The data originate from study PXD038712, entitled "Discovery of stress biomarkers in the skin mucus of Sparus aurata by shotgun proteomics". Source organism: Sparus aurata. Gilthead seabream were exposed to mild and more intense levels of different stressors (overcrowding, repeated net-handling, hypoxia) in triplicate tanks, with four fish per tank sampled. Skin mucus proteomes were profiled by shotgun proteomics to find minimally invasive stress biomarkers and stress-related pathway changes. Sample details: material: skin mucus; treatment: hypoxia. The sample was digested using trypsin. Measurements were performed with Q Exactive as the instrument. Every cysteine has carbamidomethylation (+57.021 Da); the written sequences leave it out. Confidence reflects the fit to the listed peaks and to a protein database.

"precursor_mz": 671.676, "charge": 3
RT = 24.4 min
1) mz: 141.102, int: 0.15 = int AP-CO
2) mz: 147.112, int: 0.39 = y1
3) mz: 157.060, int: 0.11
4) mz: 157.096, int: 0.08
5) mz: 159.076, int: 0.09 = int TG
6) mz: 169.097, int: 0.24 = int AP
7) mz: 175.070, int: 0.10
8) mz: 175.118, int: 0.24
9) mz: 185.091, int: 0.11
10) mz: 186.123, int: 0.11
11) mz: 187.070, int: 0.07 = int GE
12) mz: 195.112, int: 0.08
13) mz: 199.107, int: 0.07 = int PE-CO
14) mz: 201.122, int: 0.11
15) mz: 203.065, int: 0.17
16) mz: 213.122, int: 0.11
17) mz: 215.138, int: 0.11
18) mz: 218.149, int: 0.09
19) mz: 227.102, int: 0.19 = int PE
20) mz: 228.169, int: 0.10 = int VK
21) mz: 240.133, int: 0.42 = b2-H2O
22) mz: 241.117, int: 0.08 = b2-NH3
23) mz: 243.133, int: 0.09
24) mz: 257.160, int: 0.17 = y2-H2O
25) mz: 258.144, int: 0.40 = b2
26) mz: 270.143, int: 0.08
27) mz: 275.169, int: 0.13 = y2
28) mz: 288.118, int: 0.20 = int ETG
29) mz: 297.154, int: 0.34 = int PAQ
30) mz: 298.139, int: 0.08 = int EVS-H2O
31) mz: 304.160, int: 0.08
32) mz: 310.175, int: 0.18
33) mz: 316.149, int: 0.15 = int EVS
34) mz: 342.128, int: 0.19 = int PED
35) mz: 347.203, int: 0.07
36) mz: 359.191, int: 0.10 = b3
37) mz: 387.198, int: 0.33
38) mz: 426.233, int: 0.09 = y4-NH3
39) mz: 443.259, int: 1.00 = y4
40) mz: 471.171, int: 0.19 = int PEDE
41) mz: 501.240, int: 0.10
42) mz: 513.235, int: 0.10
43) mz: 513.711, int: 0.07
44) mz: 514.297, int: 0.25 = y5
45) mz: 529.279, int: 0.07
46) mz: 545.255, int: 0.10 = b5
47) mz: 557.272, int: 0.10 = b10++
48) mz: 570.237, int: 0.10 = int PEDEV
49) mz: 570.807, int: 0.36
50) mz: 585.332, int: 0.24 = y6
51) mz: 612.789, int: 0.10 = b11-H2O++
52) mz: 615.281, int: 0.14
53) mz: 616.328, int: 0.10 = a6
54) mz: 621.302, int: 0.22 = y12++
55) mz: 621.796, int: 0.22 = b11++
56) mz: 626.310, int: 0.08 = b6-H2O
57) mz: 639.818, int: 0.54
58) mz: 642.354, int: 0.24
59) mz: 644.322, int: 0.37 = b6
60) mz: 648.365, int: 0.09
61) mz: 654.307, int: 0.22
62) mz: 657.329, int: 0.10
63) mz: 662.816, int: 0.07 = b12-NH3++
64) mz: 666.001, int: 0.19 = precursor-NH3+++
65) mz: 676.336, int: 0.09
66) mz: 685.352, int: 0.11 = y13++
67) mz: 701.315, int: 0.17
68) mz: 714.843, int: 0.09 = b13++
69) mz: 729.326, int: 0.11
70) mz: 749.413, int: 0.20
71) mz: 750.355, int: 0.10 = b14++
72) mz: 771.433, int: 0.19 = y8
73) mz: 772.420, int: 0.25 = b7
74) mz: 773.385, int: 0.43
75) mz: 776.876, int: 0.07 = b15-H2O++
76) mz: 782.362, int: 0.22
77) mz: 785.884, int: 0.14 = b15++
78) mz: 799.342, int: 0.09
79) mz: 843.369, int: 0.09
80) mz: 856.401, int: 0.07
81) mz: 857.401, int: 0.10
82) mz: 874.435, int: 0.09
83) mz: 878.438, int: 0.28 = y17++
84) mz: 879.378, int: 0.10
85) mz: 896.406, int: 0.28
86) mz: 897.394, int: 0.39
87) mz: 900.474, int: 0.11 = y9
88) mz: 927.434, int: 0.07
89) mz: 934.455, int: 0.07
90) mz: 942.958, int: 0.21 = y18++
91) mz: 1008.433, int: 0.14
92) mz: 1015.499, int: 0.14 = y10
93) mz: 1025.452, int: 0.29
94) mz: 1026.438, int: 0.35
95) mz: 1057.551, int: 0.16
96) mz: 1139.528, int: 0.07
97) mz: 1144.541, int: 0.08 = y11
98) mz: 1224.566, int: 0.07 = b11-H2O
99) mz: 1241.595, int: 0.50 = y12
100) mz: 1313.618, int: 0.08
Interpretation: KETGEVKPEDEVSAAPAQK, probability 99%
PTMs: none; Elemental formula: C85H141N23O33; Share of listed intensity explained: 54%; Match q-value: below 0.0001; Source protein: Coatomer subunit beta (COPB1, A0A671UWT9); Species: Sparus aurata; Observed mass: 2012.006 Da; Stretches of unproven order: G4-E5, V12-S13, P16-A17